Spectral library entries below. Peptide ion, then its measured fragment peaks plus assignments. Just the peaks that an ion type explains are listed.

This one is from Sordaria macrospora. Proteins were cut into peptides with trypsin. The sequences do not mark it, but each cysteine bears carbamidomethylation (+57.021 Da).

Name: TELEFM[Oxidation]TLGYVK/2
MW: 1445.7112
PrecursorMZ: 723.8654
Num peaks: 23
102.055 72 Imm-E
120.081 122 Imm-F
129.102 177 y1-H2O
130.087 83 y1-NH3
136.076 233 Imm-Y
147.113 180 y1
203.102 616 a2
215.138 169 int TL
231.097 999 b2
243.133 247 int EL
246.181 115 y2
344.183 183 b3
409.247 36 y3
466.266 254 y4
473.225 80 b4
579.352 73 y5
680.399 216 y6
763.432 88 y7-CH4SO
827.436 169 y7
910.500 362 y8-CH4SO
974.500 449 y8
1103.537 380 y9
1216.632 306 y10
Probability correct: 99%

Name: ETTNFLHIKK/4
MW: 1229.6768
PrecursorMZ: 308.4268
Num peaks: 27
86.096 269 Imm-L/I
87.056 174 Imm-N
102.055 51 a1
110.071 345 Imm-H
120.081 999 Imm-F
129.102 561 y1-H2O
130.086 220 y1-NH3
147.113 208 y1
203.103 25 a2
213.086 138 b2-H2O
223.155 203 int LH-CO
231.097 33 b2
242.186 108 int IK
251.150 438 int LH
257.197 93 y2-H2O
263.179 202 y4 2+
275.208 160 y2
314.134 133 b3-H2O
364.234 48 int LHI
370.281 22 y3-H2O
379.245 78 int HIK
388.292 216 y3
441.762 249 y7-NH3 2+
492.287 29 y8-NH3 2+
507.340 39 y4-H2O
525.352 312 y4
638.433 306 y5
Probability correct: 99%

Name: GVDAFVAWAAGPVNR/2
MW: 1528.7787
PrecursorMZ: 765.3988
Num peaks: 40
120.081 120 Imm-F
129.103 99 a2
157.097 78 b2
175.120 60 y1
187.071 30 int DA
191.119 14 int AF-CO
219.114 64 int AF
219.150 33 int FV-CO
247.143 14 int FV
272.124 170 b3
289.163 35 y2
315.166 48 a4
318.181 42 int AFV
334.140 99 int DAF
343.160 136 b4
389.216 29 int AFVA
433.209 51 int VDAF
468.251 35 y4-NH3
472.215 19 b5-H2O
485.283 156 y4
490.229 146 b5
525.276 31 y5-NH3
542.307 407 y5
589.301 46 b6
596.319 20 y6-NH3
613.342 349 y6
642.324 19 b7-H2O
660.333 41 b7
667.348 21 y7-NH3
684.379 509 y7
846.418 15 b8
853.427 39 y8-NH3
870.458 782 y8
917.458 20 b9
924.470 22 y9-NH3
941.497 999 y9
1040.564 547 y10
1187.634 186 y11
1258.671 18 y12
1373.686 22 y13
Probability correct: 99%

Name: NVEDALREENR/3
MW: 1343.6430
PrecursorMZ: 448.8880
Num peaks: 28
102.055 56 Imm-E
112.087 34 Imm-R-NH3
175.119 87 y1
186.123 627 a2
197.092 51 b2-NH3
214.118 70 b2
227.066 12 int ED-H2O
245.078 20 int ED
272.136 28 y2-NH3
289.162 191 y2
316.114 12 int EDA
343.170 31 y5-H2O 2+
352.178 65 y5 2+
408.719 86 y6 2+
418.203 42 y3
435.723 29 y7-NH3 2+
444.238 499 y7 2+
492.748 11 y8-H2O 2+
493.240 42 y8-NH3 2+
501.751 469 y8 2+
529.235 13 y4-H2O
547.248 86 y4
566.273 999 y9 2+
615.805 129 y10 2+
686.321 72 y5-NH3
799.405 60 y6-NH3
870.436 17 y7-NH3
1113.526 559 y9-H2O
Probability correct: 99%

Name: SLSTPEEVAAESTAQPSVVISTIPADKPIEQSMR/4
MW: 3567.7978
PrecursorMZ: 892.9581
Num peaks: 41
266.150 36 int PSV-H2O
270.145 30 b3-H2O
284.160 60 int PSV
288.154 22 b3
356.145 59 int PEE
371.194 90 b4-H2O
383.229 87 int PSVV
389.207 15 b4
412.218 20 int QPSV
455.212 51 int PEEV
496.312 55 int PSVVI
521.251 22 y4
526.253 31 int PEEVA
597.288 26 b6-H2O
726.331 61 b7-H2O
825.398 32 b8-H2O
860.430 119 y7
896.421 53 b9-H2O
914.432 32 b9
985.465 24 b10
988.526 127 y8
1026.054 15 y19-NH3 2+
1089.588 17 y20-H2O 2+
1096.503 15 b11-H2O
1103.536 21 y9
1114.515 41 b11
1134.118 28 y21 2+
1184.613 19 y22 2+
1228.160 21 y23 2+
1271.651 616 y11
1384.725 84 y12
1485.775 56 y13
1572.807 249 y14
1685.887 252 y15
1784.949 132 y16
1884.010 49 y17
1971.053 67 y18
2068.109 999 y19
2178.172 41 y20-H2O
2179.152 121 y20-NH3
2196.173 105 y20
Probability correct: 99%